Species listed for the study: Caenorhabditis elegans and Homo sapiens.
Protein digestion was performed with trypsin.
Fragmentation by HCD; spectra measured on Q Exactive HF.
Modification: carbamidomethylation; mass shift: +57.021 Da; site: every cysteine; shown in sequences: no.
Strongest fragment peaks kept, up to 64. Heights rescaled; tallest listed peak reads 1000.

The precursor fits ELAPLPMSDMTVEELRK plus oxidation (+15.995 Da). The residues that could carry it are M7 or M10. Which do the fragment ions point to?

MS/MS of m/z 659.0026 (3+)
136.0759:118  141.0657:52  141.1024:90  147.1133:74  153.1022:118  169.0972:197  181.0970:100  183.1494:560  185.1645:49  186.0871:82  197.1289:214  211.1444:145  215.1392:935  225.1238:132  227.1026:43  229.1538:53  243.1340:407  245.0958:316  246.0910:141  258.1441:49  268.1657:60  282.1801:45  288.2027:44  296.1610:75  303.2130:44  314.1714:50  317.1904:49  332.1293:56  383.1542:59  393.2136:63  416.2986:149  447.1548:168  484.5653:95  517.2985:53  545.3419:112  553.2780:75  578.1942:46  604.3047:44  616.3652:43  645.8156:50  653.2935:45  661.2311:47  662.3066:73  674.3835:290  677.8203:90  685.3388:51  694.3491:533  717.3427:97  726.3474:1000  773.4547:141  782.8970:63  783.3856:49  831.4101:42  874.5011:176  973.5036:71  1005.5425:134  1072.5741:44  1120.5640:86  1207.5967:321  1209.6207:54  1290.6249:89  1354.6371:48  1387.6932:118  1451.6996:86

Ion(s) y(8) at 1005.5425, y(9) at 1120.5640 and y(10) at 1207.5967: match for M7, no match for M10. ELAPLPM[Oxidation]SDMTVEELRK, modified at M7.

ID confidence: high, 99%
Fragment assignments: 141.1024 -> internal AP-CO; 147.1133 -> y(1); 169.0972 -> internal AP; 183.1494 -> internal PL-CO; 211.1444 -> internal PL; 215.1392 -> a(2); 225.1238 -> b(2)-H2O; 243.1340 -> b(2); 245.0958 -> internal PM[Oxidation]; 282.1801 -> internal LAP; 296.1610 -> b(3)-H2O; 303.2130 -> y(2); 314.1714 -> b(3); 332.1293 -> internal PM[Oxidation]S; 393.2136 -> b(4)-H2O; 416.2986 -> y(3); 447.1548 -> internal PM[Oxidation]SD; 545.3419 -> y(4); 578.1942 -> internal PM[Oxidation]SDM; 604.3047 -> y(10)^2; 674.3835 -> y(5); 677.8203 -> y(11)^2; 694.3491 -> y(12)-CH4SO^2; 717.3427 -> y(12)-H2O^2; 726.3474 -> y(12)^2; 773.4547 -> y(6); 782.8970 -> y(13)^2; 831.4101 -> y(14)^2; 874.5011 -> y(7); 1005.5425 -> y(8); 1120.5640 -> y(9); 1207.5967 -> y(10); 1354.6371 -> y(11); 1387.6932 -> y(12)-CH4SO; 1451.6996 -> y(12)